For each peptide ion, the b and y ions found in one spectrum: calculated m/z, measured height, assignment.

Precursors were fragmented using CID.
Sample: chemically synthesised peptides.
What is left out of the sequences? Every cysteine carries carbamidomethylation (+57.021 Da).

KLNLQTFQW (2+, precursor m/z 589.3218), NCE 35
205.097=29% y1
242.186=2% b2
299.190=1% b5++
333.156=21% y2
349.713=1% b6++
356.229=4% b3
423.248=2% b7++
469.313=20% b4
480.224=11% y3
487.277=13% b8++
581.272=26% y4
597.372=13% b5
698.420=15% b6
709.330=15% y5
822.414=5% y6
845.488=40% b7
936.457=3% y7
973.547=100% b8
1049.542=1% y8

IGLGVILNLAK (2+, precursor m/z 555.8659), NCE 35
171.113=3% b2
218.150=5% y2
284.197=6% b3
331.234=7% y3
336.226=1% y6++
341.218=10% b4
385.760=1% y7++
414.271=1% y8++
440.287=41% b5
445.277=24% y4
470.813=33% y9++
499.324=7% y10++
558.361=1% y5
666.455=12% b7
671.445=100% y6
770.513=19% y7
780.498=2% b8
827.535=51% y8
893.582=6% b9
940.619=10% y9
964.619=13% b10
997.640=11% y10

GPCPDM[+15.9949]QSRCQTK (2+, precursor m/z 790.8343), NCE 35
248.160=7% y2
315.112=70% b3
376.219=3% y3
390.195=4% y6++
412.165=5% b4
454.224=2% y7++
523.213=1% b9++
527.192=75% b5
536.250=25% y4
585.255=5% y9++
603.228=2% b10++
633.782=85% y10++
667.258=17% b11++
674.227=6% b6
692.351=17% y5
713.797=57% y11++
717.782=29% b12++
762.324=16% y12++
779.383=29% y6
802.286=4% b7
889.318=6% b8
907.441=14% y7
1045.419=22% b9
1054.477=100% y8
1169.504=7% y9
1205.450=9% b10
1266.557=68% y10
1333.508=23% b11
1426.587=9% y11
1434.556=1% b12

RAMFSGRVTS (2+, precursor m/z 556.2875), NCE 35
207.098=9% y2
228.146=4% b2
260.148=1% y5++
297.147=1% b5++
306.166=1% y3
359.186=11% b3
377.198=2% y7++
403.708=100% b7++
442.718=2% y8++
453.242=21% b8++
462.267=18% y4
478.237=7% y9++
503.766=91% b9++
506.254=23% b4
519.289=9% y5
593.286=22% b5
606.321=16% y6
650.308=23% b6
753.389=24% y7
806.409=3% b7
884.429=43% y8
905.477=1% b8
955.467=59% y9
1006.525=1% b9

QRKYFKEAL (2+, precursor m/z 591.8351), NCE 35
203.139=1% y2
285.167=5% b2
288.666=1% b4++
304.176=1% y5++
332.182=4% y3
362.200=2% b5++
385.708=1% y6++
413.262=3% b3
426.248=38% b6++
460.277=15% y4
490.769=58% b7++
526.288=100% b8++
576.325=9% b4
607.345=4% y5
723.394=18% b5
770.408=6% y6
851.489=37% b6
898.503=8% y7
980.531=2% b7
1051.568=1% b8

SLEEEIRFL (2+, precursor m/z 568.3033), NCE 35
201.123=21% b2
279.170=60% y2
330.166=16% b3
339.203=1% y5++
403.724=1% y6++
429.222=16% b7++
435.271=83% y3
459.209=26% b4
468.245=29% y7++
502.756=32% b8++
524.787=4% y8++
548.355=45% y4
588.251=18% b5
677.398=32% y5
701.335=30% b6
806.441=48% y6
857.436=100% b7
935.483=59% y7
1004.505=24% b8
1048.567=1% y8

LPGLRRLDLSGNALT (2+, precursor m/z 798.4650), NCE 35
233.150=1% y2
268.166=1% b3
304.187=1% y3
381.250=3% b4
403.772=3% b7++
418.230=1% y4
461.285=84% b8++
475.251=1% y5
517.827=7% b9++
530.293=2% y10++
537.351=6% b5
561.343=7% b10++
562.283=2% y6
589.854=6% b11++
608.344=13% y11++
646.875=32% b12++
664.886=20% y12++
675.367=36% y7
682.394=57% b13++
693.397=49% y13++
693.452=49% b6
738.936=100% b14++
741.923=8% y14++
790.394=35% y8
806.536=4% b7
903.478=9% y9
921.563=74% b8
1034.647=2% b9
1059.579=9% y10
1121.679=1% b10
1178.700=1% b11
1215.680=1% y11
1292.743=1% b12
1328.765=1% y12
1363.781=1% b13
1385.786=1% y13
1482.839=1% y14

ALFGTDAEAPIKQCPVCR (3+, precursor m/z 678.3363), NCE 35
217.613=1% y3++
266.139=1% y4++
332.197=3% b3
335.150=1% y2
346.154=1% y5++
389.218=2% b4
410.184=1% y6++
434.218=1% y3
474.231=4% y7++
490.266=2% b5
531.271=6% y4
579.300=9% y9++
605.293=4% b6
607.824=1% b12++
614.818=13% y10++
671.854=3% b13++
691.301=2% y5
714.858=10% y12++
751.869=5% b14++
772.371=19% y13++
800.395=1% b15++
805.373=2% b8
819.360=2% y6
822.895=16% y14++
849.930=1% b16++
851.406=54% y15++
876.410=3% b9
924.940=100% y16++
929.945=1% b17++
947.455=1% y7
973.463=1% b10
981.482=1% y17++
1060.539=1% y8
1086.547=1% b11
1157.592=1% y9
1214.642=1% b12
1228.629=1% y10
1342.700=1% b13

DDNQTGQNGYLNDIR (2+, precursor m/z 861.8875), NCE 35
288.203=53% y2
345.104=6% b3
403.230=29% y3
473.163=12% b4
517.273=22% y4
574.210=26% b5
575.286=14% y10++
630.357=100% y5
631.232=9% b6
689.839=16% y12++
759.290=14% b7
793.420=25% y6
804.374=39% y14++
850.442=34% y7
930.355=8% b9
964.485=71% y8
1092.543=8% y9
1093.418=26% b10
1149.565=61% y10
1206.502=2% b11
1250.612=23% y11
1320.545=17% b12
1378.671=10% y12
1435.572=12% b13
1548.656=25% b14

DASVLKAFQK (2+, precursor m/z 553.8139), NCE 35
187.071=11% b2
274.103=16% b3
275.171=7% y2
311.190=1% y5++
343.198=3% b7++
367.732=9% y6++
373.172=15% b4
417.266=21% y7++
422.240=21% y3
460.782=100% y8++
486.256=16% b5
493.277=48% y4
496.300=74% y9++
614.351=3% b6
621.372=57% y5
685.388=15% b7
734.456=89% y6
832.456=20% b8
833.524=31% y7
920.556=18% y8
960.515=29% b9
991.594=1% y9

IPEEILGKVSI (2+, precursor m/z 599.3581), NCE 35
211.144=3% b2
219.134=12% y2
252.163=1% y5++
318.202=3% y3
340.187=3% b3
365.247=1% y7++
429.768=1% y8++
440.761=2% b8++
446.297=5% y4
469.229=18% b4
490.295=7% b9++
494.290=1% y9++
503.319=35% y5
533.811=19% b10++
542.816=100% y10++
582.313=26% b5
616.403=27% y6
695.397=17% b6
729.487=15% y7
752.419=5% b7
858.529=8% y8
880.514=15% b8
979.582=22% b9
987.572=10% y9
1066.614=5% b10
1084.625=6% y10